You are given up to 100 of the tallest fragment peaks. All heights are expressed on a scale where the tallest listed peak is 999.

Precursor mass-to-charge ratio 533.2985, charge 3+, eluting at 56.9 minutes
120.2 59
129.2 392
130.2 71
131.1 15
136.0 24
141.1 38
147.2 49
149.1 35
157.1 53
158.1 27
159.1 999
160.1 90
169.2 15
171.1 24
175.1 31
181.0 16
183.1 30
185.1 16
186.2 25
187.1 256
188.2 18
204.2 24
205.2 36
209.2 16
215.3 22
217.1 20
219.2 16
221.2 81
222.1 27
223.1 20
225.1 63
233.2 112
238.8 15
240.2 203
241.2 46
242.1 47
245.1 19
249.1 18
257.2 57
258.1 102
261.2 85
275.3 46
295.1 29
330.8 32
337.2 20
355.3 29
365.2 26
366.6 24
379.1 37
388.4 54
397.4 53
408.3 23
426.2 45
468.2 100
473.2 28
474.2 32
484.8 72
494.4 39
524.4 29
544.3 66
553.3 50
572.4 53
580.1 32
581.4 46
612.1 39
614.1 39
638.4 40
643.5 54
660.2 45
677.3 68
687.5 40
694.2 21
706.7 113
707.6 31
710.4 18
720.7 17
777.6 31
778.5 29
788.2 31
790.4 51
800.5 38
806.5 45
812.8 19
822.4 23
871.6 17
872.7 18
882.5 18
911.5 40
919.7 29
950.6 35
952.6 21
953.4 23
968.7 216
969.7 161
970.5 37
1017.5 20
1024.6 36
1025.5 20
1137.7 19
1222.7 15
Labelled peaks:
m/z 147.2: y1 +K
m/z 275.3: y2 +Q
m/z 388.4: y3 +L
m/z 572.4: y5 +AI
m/z 687.5: y6 +D
m/z 800.5: y7 +L
m/z 871.6: y8 +A
m/z 968.7: y9 +P
m/z 484.8: y9^2+
m/z 706.7: y13^2+
m/z 187.1: b2 +SV
m/z 258.1: b3 +A
m/z 911.5: b9
m/z 129.2: y1-H2O
m/z 257.2: y2-H2O
m/z 240.2: b3-H2O
m/z 159.1: a2
m/z 969.7: y9 M+1
ID: SVADEKPALDAILQK
How sure: secure, 99%
Runners-up: nothing close
Formula: C70H120N18O24 | Calculated mass: 1596.8723 Da | Precursor mass error: +0.9 ppm | Cleavages seen: 10 of 14 | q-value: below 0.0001 | Observed mass: 1596.874 Da | Residues the ladder does not order: S1-V2, D4-K6, A11-I12

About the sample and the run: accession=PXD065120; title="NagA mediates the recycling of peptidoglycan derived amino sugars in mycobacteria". The sample is from Mycolicibacterium smegmatis. Whole-cell proteomics of Mycobacterium smegmatis wild type and a nagA deletion mutant grown in 7H9 medium to mid-exponential phase. The study asks how loss of the GlcNAc-6-P deacetylase NagA changes cell wall related protein abundance. The sample: material: whole cells; medium: Middlebrook 7H9; time: mid-exponential phase (OD600 0.8); genotype: wild type. The proteins underwent trypsin digestion. Spectra were acquired on Orbitrap Fusion. Low-resolution MS/MS; allow 0.5 m/z on fragment masses.